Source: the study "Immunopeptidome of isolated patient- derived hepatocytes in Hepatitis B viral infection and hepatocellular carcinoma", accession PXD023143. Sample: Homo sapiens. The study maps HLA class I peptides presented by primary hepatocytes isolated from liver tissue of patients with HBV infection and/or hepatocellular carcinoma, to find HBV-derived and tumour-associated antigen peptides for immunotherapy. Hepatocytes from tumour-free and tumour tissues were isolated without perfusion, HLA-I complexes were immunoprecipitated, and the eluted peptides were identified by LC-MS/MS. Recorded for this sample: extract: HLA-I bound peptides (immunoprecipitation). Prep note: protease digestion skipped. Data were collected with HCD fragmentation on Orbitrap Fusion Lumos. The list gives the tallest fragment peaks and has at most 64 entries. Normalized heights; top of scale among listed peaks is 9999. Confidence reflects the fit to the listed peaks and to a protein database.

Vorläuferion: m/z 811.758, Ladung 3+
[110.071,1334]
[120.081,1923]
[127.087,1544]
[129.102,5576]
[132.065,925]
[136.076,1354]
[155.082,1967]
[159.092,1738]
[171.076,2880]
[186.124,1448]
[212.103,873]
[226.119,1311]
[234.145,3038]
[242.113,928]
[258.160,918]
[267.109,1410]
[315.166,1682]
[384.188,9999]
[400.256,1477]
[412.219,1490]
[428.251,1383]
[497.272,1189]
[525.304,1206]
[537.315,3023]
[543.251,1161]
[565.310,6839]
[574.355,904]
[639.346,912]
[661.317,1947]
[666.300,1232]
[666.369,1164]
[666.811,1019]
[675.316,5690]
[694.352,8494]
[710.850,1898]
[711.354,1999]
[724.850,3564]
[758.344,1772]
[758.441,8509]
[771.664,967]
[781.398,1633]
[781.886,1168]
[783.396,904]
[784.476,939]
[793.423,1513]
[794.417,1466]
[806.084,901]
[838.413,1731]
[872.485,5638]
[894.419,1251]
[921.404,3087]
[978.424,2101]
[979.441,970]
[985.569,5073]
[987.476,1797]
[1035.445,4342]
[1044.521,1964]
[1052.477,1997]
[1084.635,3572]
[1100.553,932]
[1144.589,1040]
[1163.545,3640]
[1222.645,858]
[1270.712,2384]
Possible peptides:
1. VDRGDNTYGGKWVINPSGGLISK: secure, 99%
Modified residues: none; Theoretical neutral mass: 2432.2448 Da; Share of listed intensity explained: 52%; Bonds covered: 13 of 22; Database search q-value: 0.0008; Stretches of unproven order: V1-D5, N6-T7, P16-S17, S22-K23
Fragment assignments:
[110.071,1334] unassigned
[120.081,1923] unassigned
[127.087,1544] unassigned
[129.102,5576] y1-H2O+
[132.065,925] unassigned
[136.076,1354] immonium Y
[155.082,1967] unassigned
[159.092,1738] immonium W
[171.076,2880] unassigned
[186.124,1448] int. GK
[212.103,873] int. NP
[226.119,1311] unassigned
[234.145,3038] y2+
[242.113,928] int. PSG
[258.160,918] unassigned
[267.109,1410] unassigned
[315.166,1682] int. SGGL
[384.188,9999] unassigned
[400.256,1477] unassigned
[412.219,1490] int. INPS
[428.251,1383] unassigned
[497.272,1189] unassigned
[525.304,1206] int. PSGGLI
[537.315,3023] unassigned
[543.251,1161] b5+
[565.310,6839] unassigned
[574.355,904] y6+
[639.346,912] unassigned
[661.317,1947] unassigned
[666.300,1232] unassigned
[666.369,1164] unassigned
[666.811,1019] unassigned
[675.316,5690] b12++
[694.352,8494] unassigned
[710.850,1898] unassigned
[711.354,1999] unassigned
[724.850,3564] b13++
[758.344,1772] b7+
[758.441,8509] y8+
[771.664,967] unassigned
[781.398,1633] b14++
[781.886,1168] unassigned
[783.396,904] unassigned
[784.476,939] unassigned
[793.423,1513] unassigned
[794.417,1466] unassigned
[806.084,901] precursor-NH3+++
[838.413,1731] b15++
[872.485,5638] y9+
[894.419,1251] unassigned
[921.404,3087] b8+
[978.424,2101] b9+
[979.441,970] unassigned
[985.569,5073] y10+
[987.476,1797] b19++
[1035.445,4342] b10+
[1044.521,1964] unassigned
[1052.477,1997] unassigned
[1084.635,3572] y11+
[1100.553,932] b21++
[1144.589,1040] unassigned
[1163.545,3640] b11+
[1222.645,858] unassigned
[1270.712,2384] y12+